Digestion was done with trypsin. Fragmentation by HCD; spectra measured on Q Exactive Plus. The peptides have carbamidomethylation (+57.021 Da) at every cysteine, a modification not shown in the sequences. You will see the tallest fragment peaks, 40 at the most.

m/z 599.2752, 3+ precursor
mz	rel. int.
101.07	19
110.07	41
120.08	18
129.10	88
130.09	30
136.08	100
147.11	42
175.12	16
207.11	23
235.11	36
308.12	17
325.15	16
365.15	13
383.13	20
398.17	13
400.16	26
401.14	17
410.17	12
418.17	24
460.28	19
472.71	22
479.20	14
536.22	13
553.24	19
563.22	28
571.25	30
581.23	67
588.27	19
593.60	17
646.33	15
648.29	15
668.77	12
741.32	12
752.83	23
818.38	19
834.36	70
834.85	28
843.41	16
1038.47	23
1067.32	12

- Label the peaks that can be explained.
  y1 +K 147.11; y4 +EAI 460.28; y6 +AD 646.33; y10 1038.47; y11²⁺ +H 588.27; y14²⁺ +AEE 752.83; y15²⁺ +Y 834.36; b12²⁺ 668.77; y1-H2O 129.10; y1-NH3 130.09; b6-NH3 741.32; prec-NH3³⁺ 593.60; internal-YA-CO 207.11; internal-YA 235.11; imm. H 110.07; imm. Y 136.08

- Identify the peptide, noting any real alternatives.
  KYAEEHGYGDADEAIK
Match confidence: 99%
Other contenders: n/a

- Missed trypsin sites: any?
  1 altogether: after K1.

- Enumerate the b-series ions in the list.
  b12.